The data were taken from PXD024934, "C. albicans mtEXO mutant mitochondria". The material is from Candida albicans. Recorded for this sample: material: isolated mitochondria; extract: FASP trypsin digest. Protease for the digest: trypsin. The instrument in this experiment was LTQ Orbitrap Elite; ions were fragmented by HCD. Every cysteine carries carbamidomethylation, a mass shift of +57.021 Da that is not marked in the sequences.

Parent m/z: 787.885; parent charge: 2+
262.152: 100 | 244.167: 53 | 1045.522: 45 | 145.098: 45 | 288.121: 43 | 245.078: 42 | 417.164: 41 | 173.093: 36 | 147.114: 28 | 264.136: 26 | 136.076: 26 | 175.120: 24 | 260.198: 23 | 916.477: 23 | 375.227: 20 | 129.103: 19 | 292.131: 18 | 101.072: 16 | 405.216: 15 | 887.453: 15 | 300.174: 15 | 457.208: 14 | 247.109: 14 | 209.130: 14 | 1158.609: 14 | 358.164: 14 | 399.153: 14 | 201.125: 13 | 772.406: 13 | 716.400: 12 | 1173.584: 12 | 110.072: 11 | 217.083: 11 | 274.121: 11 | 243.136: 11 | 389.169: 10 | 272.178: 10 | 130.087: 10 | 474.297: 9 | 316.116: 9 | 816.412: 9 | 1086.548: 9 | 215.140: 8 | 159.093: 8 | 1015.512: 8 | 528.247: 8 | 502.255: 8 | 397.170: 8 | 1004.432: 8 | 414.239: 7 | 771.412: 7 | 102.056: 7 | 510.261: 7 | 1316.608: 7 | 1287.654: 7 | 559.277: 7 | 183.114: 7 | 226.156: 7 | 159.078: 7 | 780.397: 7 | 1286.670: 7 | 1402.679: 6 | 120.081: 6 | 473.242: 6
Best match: TADEIEEANQVDIK
Probability correct: 0.99
PTMs: none; Formula: C65H107N17O28; Calculated mass: 1573.7471 Da; Backbone bonds with an ion: 10 of 13; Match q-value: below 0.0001; Taxon: Candida albicans
Fragment annotation: y1 147.114, y2 260.198, y3 375.227, y4 474.297, y6 716.400, y8 916.477, y9 1045.522, y10 1158.609, y11 1287.654, y12 1402.679, b2 173.093, b3 288.121, b4 417.164, y1-H2O 129.103, y1-NH3 130.087, b4-H2O 399.153, a2 145.098, a4 389.169, int. ADE 316.116, int. DEI 358.164, int. NQVD 457.208, Q immonium 101.072, E immonium 102.056